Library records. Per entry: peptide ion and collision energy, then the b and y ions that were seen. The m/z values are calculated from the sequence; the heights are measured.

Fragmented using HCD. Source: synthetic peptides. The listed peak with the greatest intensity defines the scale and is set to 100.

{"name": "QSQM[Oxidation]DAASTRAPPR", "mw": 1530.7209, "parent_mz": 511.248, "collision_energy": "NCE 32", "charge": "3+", "mzs": [175.1190,216.0979,349.2088,369.2245,392.7249,428.2434,440.2616,463.7620,521.2755,594.7932,658.8224,702.3384], "intensities": [4,7,4,5,25,49,7,79,100,49,19,15], "ann": ["y1","b2","y6^2","y3","y7^2","y8^2","y4","y9^2","y10^2","y11^2","y12^2","y13^2"]}

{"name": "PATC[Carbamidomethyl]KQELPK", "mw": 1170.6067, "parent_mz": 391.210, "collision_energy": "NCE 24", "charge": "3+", "mzs": [147.1128,169.0972,244.1656,270.1448,279.6389,307.6790,343.6682,357.2496,371.7265,408.1895,430.1755,451.7419,464.7315,486.2922,502.2657,513.2579,537.7842,558.2704,614.3508,686.3290,742.4457,815.3716,902.4764,928.4557], "intensities": [22,22,73,8,6,4,7,14,2,17,12,18,24,21,69,7,100,13,18,2,11,5,5,7], "ann": ["y1","b2","y2","b3","b5^2","y5^2","b6^2","y3","y6^2","b7^2","b4","y7^2","b8^2","y4","y8^2","b9^2","y9^2","b5","y5","b6","y6","b7","y7","b8"]}

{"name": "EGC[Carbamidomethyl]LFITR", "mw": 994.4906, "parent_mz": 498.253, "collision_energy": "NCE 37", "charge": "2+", "mzs": [175.1190,187.0713,276.1666,347.1020,389.2507,536.3191,649.4032,809.4338,866.4553], "intensities": [24,2,35,11,53,100,46,8,7], "ann": ["y1","b2","y2","b3","y3","y4","y5","y6","y7"]}

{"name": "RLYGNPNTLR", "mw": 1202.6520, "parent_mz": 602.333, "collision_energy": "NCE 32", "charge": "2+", "mzs": [175.1190,270.1924,288.2030,389.2507,408.2116,433.2558,458.7354,490.2773,600.3464,604.3202,771.4108,815.4158,916.4636,934.4741,1029.5476,1047.5582], "intensities": [100,5,10,4,6,5,19,8,34,78,24,21,33,58,33,53], "ann": ["y1","b2","y2","y3","b7^2","b3","b8^2","b4","y5","b5","y7","b7","b8","y8","b9","y9"]}